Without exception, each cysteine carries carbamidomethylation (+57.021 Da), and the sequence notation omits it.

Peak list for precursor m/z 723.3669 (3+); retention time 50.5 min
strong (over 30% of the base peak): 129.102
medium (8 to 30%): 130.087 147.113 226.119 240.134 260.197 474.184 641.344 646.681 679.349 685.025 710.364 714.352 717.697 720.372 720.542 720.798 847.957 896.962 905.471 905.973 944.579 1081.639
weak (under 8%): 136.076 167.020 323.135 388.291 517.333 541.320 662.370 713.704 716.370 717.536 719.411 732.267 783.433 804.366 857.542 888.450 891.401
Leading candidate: DDKDEEINQHSQLVEKLK
Reliability: 99%
Next best: none
Molecular formula: C91H150N26O35 | Calculated mass: 2167.0757 Da | Share of listed intensity explained: 69% | Bonds covered: 14 of 17 | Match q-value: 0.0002 | Precursor neutral mass: 2167.079 Da
Matched peaks: 147.113 y1; 260.197 y2; 388.291 y3; 517.333 y4; 857.542 y7; 944.579 y8; 1081.639 y9; 541.320 y9²⁺; 662.370 y11²⁺; 783.433 y13²⁺; 847.957 y14²⁺; 905.471 y15²⁺; 646.681 y16³⁺; 685.025 y17³⁺; 474.184 b4; 732.267 b6; 129.102 y1-H2O; 130.087 y1-NH3; 896.962 y15-NH3²⁺; 717.697 precursor-NH3³⁺; 905.973 y15²⁺ isotope

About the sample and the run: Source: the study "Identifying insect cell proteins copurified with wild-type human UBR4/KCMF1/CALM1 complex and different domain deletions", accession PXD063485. Species sampled: Trichoplusia ni. Experimental condition: strain: High Five cells; material: purified recombinant human UBR4/KCMF1/CALM1 complex with copurified insect proteins; extract: HisTrap affinity and size-exclusion purification. Protease: Asp-N. Instrument used: Orbitrap Exploris 480. Fragmentation used: HCD.